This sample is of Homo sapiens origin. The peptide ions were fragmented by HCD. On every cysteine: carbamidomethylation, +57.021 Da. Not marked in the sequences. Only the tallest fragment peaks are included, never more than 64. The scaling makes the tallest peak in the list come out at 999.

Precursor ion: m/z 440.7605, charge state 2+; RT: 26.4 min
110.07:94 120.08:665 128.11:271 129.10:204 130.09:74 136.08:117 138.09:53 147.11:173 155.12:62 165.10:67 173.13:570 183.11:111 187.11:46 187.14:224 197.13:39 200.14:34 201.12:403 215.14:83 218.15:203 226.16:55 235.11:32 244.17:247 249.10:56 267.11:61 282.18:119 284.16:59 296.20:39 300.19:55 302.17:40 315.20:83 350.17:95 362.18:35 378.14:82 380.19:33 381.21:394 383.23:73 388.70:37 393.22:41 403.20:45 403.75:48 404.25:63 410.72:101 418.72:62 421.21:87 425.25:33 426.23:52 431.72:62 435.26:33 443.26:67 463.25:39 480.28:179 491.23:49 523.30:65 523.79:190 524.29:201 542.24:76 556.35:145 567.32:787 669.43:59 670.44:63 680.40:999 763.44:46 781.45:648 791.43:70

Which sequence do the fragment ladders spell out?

The neutral mass is 879.506 Da for the 2+ precursor at m/z 440.7605.

y series (read from the C-terminus; start 19.018, water plus a proton):
y1 147.11: +128.09 = K
y2 218.15: +71.04 = A
y3 381.21: +163.06 = Y
y4 480.28: +99.07 = V
y5 567.32: +87.04 = S
y6 680.40: +113.08 = L/I
y7 781.45: +101.05 = T
MH+ minus the last y ion: 99.06 = V

The peptide comes out as VTISVYAK, calculated mass 879.507 Da. These steps cannot tell L from I.

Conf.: very strong, 99%
Labelled peaks:
  129.10 y1-H2O
  130.09 y1-NH3
  136.08 imm(Y)
  147.11 y1
  173.13 a2
  183.11 b2-H2O
  187.11 int. SV
  187.14 int. TI-CO
  197.13 int. TI-H2O
  200.14 y2-H2O
  201.12 b2
  215.14 int. TI
  218.15 y2
  235.11 int. YA
  282.18 int. ISV-H2O
  284.16 y5 2+
  296.20 b3-H2O
  300.19 int. ISV
  302.17 int. TIS
  350.17 int. SVY
  381.21 y3
  383.23 b4-H2O
  421.21 int. SVYA
  480.28 y4
  567.32 y5
  680.40 y6
  763.44 y7-H2O
  781.45 y7